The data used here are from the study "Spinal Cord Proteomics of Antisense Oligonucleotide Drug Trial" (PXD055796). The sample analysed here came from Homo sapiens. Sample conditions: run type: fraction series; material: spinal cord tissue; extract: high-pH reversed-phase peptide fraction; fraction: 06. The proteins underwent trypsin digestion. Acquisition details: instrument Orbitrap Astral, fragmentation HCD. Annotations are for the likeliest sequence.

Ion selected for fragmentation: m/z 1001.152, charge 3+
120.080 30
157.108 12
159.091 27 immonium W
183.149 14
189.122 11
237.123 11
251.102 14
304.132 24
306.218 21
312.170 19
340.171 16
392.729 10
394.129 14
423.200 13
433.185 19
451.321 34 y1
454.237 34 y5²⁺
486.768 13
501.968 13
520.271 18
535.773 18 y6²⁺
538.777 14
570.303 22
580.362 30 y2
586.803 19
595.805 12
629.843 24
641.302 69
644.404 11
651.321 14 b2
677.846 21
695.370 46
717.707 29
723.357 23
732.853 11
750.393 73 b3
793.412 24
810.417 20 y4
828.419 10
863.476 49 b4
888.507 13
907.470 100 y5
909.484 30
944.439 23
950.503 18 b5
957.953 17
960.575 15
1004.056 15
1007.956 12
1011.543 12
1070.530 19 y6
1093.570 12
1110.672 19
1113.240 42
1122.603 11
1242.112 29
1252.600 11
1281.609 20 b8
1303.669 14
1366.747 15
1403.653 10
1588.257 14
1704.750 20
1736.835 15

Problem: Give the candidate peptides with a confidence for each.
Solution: [+304.2071]-WC[+57.0215]VLSGNC[+57.0215]ISYWTYPDDEK[+304.2071]
Assignment confidence: 99%
Lower-ranked matches: n/a

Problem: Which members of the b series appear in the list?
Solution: b2, b3, b4, b5 and b8.